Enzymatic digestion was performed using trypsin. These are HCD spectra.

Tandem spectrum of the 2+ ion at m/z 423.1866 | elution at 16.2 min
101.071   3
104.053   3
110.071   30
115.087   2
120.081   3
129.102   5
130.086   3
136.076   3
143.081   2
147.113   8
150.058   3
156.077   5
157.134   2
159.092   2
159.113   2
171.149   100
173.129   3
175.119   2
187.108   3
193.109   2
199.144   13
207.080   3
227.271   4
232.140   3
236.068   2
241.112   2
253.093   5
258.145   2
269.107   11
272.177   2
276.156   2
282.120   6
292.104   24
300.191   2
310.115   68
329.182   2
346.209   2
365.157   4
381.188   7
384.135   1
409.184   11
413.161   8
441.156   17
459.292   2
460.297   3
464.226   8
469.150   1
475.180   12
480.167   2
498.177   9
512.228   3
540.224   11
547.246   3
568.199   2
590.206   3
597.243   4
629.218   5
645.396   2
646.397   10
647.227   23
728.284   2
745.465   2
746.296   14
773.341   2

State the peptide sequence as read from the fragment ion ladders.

Precursor (2+) at m/z 423.1866: neutral mass 844.359 Da.

y series | from C-terminus | start H2O + H+ (19.018):
y1 150.058: +131.040 = M
y2 207.080: +57.022 = G
y4 475.180: +268.100 = a gap (could be H + M, in either order)
y5 590.206: +115.026 = D
y6 647.227: +57.021 = G
y7 746.296: +99.069 = V
From the final y ion to the whole peptide (MH+): 99.07 = V

Combined: VVGD[268.100 Da]GM. These steps give only the mass of each gap.

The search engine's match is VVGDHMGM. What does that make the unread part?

The gap of 268.100 is HM, calculated 268.099.
Peptide mass: 844.357 Da (calculated).

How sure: 99%
Peak assignments:
- y1, 150.058
- y2, 207.080
- y4, 475.180
- y5, 590.206
- y6, 647.227
- y7, 746.296
- b2, 199.144
- y6-H2O, 629.218
- y7-H2O, 728.284
- a2, 171.149
- internal-HM-CO, 241.112
- internal-DH, 253.093
- internal-HM, 269.107
- internal-GDH, 310.115
- internal-DHM, 384.135
- internal-VGDH, 409.184
- internal-GDHM, 441.156
- imm(M), 104.053
- imm(H), 110.071